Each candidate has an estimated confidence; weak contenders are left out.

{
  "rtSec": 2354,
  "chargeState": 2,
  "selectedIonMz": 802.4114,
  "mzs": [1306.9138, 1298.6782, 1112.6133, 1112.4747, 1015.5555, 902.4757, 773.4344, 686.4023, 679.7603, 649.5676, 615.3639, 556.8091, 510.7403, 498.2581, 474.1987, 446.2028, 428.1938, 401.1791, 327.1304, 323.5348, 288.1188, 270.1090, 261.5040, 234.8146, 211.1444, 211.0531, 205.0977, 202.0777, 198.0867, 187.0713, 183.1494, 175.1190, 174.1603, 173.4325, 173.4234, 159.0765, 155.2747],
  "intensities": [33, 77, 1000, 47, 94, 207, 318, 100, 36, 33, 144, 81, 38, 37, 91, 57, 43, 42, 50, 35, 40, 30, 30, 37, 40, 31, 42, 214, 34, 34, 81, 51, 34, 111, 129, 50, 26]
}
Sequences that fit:
* FGTGEPLESAPVIMR (0.99)
Error: +0.4 ppm
Backbone bonds with an ion: 8 of 14
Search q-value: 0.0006
Neutral mass: 1602.808 Da
Residues whose order the peaks leave open: F1-G2, T3-E5, P11-M14
Peak identities: internal GT (159.08); y1 (175.12); internal PL-28 (183.15); internal GE (187.07); b2 (205.10); internal PL (211.14); internal TGE-18 (270.11); internal TGE (288.12); b5-18 (474.20); internal PLESA (498.26); y10^2+ (556.81); y5 (615.36); y6 (686.40); y7 (773.43); y8 (902.48); y9 (1015.56); y10 (1112.61)

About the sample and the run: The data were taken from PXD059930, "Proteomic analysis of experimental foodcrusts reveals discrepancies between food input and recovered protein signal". Proteins were digested with trypsin. Acquisition: HCD on Orbitrap Fusion.